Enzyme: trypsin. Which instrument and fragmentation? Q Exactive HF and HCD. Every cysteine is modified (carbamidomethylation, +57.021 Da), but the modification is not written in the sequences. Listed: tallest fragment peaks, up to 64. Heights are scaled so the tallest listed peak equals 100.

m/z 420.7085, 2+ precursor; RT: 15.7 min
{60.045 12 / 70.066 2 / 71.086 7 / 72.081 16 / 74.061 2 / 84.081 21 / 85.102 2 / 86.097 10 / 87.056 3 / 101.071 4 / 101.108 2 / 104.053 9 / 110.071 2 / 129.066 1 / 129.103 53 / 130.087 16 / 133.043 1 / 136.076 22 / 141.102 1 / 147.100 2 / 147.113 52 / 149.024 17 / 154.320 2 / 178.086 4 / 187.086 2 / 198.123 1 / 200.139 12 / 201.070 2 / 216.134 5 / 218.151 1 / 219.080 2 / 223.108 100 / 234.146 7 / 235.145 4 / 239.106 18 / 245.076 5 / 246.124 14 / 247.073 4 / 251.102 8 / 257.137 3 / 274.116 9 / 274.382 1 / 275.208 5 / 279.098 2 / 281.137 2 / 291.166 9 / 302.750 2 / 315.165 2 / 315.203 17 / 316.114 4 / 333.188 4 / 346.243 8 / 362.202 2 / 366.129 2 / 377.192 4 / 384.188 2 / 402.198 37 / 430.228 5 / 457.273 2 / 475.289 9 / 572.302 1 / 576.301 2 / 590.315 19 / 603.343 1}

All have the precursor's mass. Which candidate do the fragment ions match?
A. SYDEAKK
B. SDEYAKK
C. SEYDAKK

Option A, SYDEAKK. Matched b and y ions stand at 8 for A, 4 for B and 4 for C.

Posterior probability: 0.99
Annotated peaks: 60.045 [a1+] | 84.081 [K-NH3 immonium] | 101.108 [K immonium] | 129.103 [y1-H2O+] | 130.087 [y1-NH3+] | 136.076 [Y immonium] | 147.113 [y1+] | 200.139 [AK internal] | 223.108 [a2+] | 245.076 [DE internal] | 251.102 [b2+] | 275.208 [y2+] | 279.098 [YD internal] | 316.114 [DEA internal] | 346.243 [y3+] | 366.129 [b3+] | 377.192 [y6++] | 457.273 [y4-H2O+] | 475.289 [y4+] | 572.302 [y5-H2O+] | 590.315 [y5+]